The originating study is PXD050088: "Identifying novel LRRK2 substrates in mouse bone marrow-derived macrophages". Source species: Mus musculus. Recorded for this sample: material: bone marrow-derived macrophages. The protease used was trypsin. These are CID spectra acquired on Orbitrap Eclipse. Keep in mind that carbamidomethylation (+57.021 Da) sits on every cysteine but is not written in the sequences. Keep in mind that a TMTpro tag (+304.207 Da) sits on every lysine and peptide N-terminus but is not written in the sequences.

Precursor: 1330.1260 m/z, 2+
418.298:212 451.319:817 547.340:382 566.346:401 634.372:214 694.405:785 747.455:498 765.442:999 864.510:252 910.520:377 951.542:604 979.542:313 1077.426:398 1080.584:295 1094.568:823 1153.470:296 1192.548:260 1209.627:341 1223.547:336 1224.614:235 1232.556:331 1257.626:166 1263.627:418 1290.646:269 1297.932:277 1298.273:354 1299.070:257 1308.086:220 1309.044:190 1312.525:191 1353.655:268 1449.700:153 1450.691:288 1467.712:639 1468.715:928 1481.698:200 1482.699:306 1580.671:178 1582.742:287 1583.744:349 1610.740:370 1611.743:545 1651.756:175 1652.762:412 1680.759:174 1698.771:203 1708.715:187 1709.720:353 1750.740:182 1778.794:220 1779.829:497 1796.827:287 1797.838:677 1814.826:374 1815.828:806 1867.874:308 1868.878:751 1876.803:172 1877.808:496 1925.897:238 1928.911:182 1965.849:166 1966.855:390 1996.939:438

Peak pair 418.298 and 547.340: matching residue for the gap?
It works out to 129.042, which fits glutamate (E) (residue mass 129.043).

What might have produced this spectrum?
LESLYS(ph)DEEEESVAGADK
Probability correct: 99%

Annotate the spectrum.
b1+: 418.298
y1+: 451.319
b2+: 547.340
y2+: 566.346
b3+: 634.372
y4+: 694.405
b4+: 747.455
y5+: 765.442
y6+: 864.510
b5+: 910.520
y7+: 951.542
b6-H3PO4+: 979.542
y8+: 1080.584
b7-H3PO4+: 1094.568
b7+: 1192.548
y9+: 1209.627
y11-H2O+: 1449.700
y11-NH3+: 1450.691
y11+: 1467.712
y11+ 13C: 1468.715
b10-H3PO4+: 1481.698
b10-H3PO4+ 13C: 1482.699
y12+: 1582.742
y12+ 13C: 1583.744
b11-H3PO4+: 1610.740
b11-H3PO4+ 13C: 1611.743
y13-H3PO4+: 1651.756
b11+: 1708.715
b11+ 13C: 1709.720
b13-H3PO4+: 1796.827
y14-H3PO4+: 1814.826
y14-H3PO4+ 13C: 1815.828
b14-H3PO4+: 1867.874
b13-H2O+: 1876.803
b14+: 1965.849

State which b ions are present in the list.
b1, b2, b3, b4, b5, b7, b11 and b14.

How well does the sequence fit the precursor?
Error -2.7 ppm vs. calculated m/z 1330.1296.

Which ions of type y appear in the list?
y1, y2, y4, y5, y6, y7, y8, y9, y11 and y12.

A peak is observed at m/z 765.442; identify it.
That's y5+ at m/z 765.442, in other words the last 5 residues (AGADK), charge 1+.